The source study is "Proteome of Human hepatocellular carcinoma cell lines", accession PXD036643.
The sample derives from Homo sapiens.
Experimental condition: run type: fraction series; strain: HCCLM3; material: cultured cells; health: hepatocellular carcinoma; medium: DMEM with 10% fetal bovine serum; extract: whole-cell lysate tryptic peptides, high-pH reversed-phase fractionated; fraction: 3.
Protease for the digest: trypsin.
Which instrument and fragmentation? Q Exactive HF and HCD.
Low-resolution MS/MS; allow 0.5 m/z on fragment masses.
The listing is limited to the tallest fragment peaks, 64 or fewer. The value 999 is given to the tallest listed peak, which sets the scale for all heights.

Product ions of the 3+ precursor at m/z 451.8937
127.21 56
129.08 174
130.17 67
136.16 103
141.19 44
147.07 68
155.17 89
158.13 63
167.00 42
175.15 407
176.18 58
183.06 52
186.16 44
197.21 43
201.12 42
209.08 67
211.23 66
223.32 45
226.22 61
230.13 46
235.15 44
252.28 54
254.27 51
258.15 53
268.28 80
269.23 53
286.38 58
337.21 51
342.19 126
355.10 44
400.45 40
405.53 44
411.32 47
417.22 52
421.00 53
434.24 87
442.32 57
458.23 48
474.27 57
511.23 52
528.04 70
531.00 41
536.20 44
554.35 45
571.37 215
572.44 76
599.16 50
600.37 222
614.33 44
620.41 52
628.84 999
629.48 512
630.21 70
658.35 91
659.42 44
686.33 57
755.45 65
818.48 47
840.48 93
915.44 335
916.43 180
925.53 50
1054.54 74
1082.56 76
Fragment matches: 175.15 y1, 417.22 y3, 474.27 y4, 571.37 y5, 658.35 y6, 818.48 y7, 915.44 y8, 458.23 y8++, 600.37 y11++, 628.84 y12++, 155.17 b2, 158.13 y1-NH3, 554.35 y5-NH3, 1054.54 y9-NH3, 127.21 a2, 411.32 a5, 572.44 y5 isotope, 659.42 y6 isotope, 916.43 y8 isotope
Putative IDs:
1) PGGARPC(+57.02)SPGLER (prob. 0.99)
Chemical formula: C55H92N20O18S
Calculated mass: 1352.6619 Da
Bonds covered: 9 of 12
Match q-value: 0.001
Precursor neutral mass: 1352.659 Da
Order not shown by the fragments: G3-R5, L11-E12